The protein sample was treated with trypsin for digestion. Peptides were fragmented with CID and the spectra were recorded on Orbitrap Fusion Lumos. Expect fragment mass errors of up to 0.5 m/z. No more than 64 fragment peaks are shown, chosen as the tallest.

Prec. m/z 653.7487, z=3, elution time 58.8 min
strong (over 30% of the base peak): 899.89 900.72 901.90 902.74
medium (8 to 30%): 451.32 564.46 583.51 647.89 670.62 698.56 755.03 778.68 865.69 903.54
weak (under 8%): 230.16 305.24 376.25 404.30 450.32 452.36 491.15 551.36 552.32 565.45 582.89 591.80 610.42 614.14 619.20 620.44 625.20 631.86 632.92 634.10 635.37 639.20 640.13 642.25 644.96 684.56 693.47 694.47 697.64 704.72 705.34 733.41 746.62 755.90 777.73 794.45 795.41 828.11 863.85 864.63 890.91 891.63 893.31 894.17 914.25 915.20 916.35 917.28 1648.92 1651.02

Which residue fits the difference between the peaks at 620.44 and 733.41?
gap=112.97; residue=leucine or isoleucine (L/I); residue mass=113.08

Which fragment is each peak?
ion	m/z
b7++	698.56
y8++	778.68
y1	451.32
b8++	755.03
b5++	583.51
y2	564.46
y6++	670.62
precursor-H2O+++	647.89
b1	404.30
b6++	634.10
y4	794.45
y5++	614.14
y3	693.47
b3	620.44
b4	733.41
y2 M+1	565.45
a1	376.25
y4 M+1	795.41
y1 M+1	452.36
y3 M+1	694.47

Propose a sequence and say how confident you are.
[+304.2071]-VSELK[+304.2071]TELK[+304.2071]
Certainty: 0.99
Alternative assignments: nothing close

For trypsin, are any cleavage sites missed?
Count: 1. Location: after K5.